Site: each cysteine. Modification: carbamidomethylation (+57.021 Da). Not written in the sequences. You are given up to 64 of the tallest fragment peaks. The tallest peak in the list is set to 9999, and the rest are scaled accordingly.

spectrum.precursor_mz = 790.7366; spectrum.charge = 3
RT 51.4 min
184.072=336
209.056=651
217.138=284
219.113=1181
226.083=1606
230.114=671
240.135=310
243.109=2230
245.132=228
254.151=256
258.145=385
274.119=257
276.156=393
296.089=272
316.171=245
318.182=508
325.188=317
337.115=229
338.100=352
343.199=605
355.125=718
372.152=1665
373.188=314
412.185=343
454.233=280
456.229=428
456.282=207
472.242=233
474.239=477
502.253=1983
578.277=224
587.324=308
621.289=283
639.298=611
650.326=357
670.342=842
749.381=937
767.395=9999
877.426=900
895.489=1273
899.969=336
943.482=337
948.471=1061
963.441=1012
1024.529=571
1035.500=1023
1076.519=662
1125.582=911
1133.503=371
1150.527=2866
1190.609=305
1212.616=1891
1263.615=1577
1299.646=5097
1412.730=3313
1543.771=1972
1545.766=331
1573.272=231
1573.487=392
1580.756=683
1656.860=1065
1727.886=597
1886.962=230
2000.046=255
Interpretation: NQELSAALMLSSTEKPPAPEEK
Probability correct: 99%
Molecular formula: C101H168N26O37S | Cleavages seen: 17 of 21 | Measured neutral mass: 2369.188 Da | Stretches of unproven order: N1-Q2, P17-A18, P19-E20, E21-K22
Fragment matches: 276.156 = y2, 502.253 = y4, 670.342 = y6, 767.395 = y7, 895.489 = y8, 1024.529 = y9, 1125.582 = y10, 1212.616 = y11, 1299.646 = y12, 650.326 = y12^2, 1412.730 = y13, 1543.771 = y14, 1656.860 = y15, 1727.886 = y16, 899.969 = y17^2, 943.482 = y18^2, 243.109 = b2, 372.152 = b3, 258.145 = y2-18, 749.381 = y7-18, 226.083 = b2-17, 355.125 = b3-17, 217.138 = int LM-28, 230.114 = int SAA, 245.132 = int LM, 316.171 = int ALM, 343.199 = int LSAA, 621.289 = int PPAPEE

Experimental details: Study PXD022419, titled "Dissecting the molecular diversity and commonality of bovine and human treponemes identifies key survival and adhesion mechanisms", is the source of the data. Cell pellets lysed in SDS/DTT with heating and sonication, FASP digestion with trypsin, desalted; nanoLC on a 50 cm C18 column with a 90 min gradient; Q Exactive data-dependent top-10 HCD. The sample: organism: Treponema phagedenis; material: cell pellet. Proteins were digested with trypsin. Mass spectrometer: Q Exactive.